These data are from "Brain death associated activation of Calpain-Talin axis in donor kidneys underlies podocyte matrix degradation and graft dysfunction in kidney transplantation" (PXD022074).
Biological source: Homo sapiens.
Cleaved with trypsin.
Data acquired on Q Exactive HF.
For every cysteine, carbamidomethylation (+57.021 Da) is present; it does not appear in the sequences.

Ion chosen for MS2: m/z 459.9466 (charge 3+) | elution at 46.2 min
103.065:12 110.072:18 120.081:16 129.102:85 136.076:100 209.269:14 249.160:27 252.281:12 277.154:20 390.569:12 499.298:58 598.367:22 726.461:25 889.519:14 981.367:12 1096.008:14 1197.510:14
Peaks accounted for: 136.076 = immonium Y, 249.160 = a2, 277.154 = b2, 499.298 = y4, 598.367 = y5, 726.461 = y6, 889.519 = y7
Possible identities:
* LYVIYKVPQVR	99%
Chemical formula: C67H108N16O15
Precursor mass error: -0.0 ppm
Matched intensity: 56%
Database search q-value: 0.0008
Protein: U2 small nuclear ribonucleoprotein A' (SNRPA1, P09661)
Taxon: Homo sapiens
Measured neutral mass: 1376.818 Da
Residues whose order the peaks leave open: L1-Y2, V3-I4, P8-R11